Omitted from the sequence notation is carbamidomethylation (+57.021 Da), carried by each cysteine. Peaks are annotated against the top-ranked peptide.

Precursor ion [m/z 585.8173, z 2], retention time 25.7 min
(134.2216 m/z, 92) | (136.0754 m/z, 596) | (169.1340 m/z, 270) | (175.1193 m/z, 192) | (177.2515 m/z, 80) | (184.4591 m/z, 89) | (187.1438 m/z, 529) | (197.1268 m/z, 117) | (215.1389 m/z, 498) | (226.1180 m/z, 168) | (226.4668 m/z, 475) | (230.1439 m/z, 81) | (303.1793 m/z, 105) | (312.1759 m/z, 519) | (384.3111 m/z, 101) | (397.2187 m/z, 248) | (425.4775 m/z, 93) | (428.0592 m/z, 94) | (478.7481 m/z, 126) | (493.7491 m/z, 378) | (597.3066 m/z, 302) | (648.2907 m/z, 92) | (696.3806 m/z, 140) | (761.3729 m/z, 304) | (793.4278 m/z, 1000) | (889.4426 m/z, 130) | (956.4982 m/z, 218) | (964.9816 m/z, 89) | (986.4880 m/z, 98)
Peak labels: 175.1193 is y1 +R, 312.1759 is y2 +H, 597.3066 is y5 +GID, 696.3806 is y6 +V, 793.4278 is y7 +P, 397.2187 is y7^2, 956.4982 is y8 +Y, 478.7481 is y8^2, 215.1389 is b2 +TL, 197.1268 is b2-H2O, 187.1438 is a2, 136.0754 is immonium Y
Possible identities:
* TLYPVGIDHR	high
PTMs: none | Share of listed intensity explained: 62% | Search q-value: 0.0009 | Precursor neutral mass: 1169.620 Da

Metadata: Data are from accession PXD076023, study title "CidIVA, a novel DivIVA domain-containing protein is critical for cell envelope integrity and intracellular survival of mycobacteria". FLAG immunoprecipitation from cell lysates; reduction with TCEP, alkylation with iodoacetamide, trypsin digestion 16 h at 37 °C, C18 cleanup; LC-MS/MS on Orbitrap, Proteome Discoverer results. Conditions of this sample: organism: Mycobacterium smegmatis; material: cell lysate immunoprecipitate; treatment: anti-FLAG pull-down; time: 12 h growth. Cleavage enzyme: trypsin. Instrument = orbitrap; fragmentation = HCD.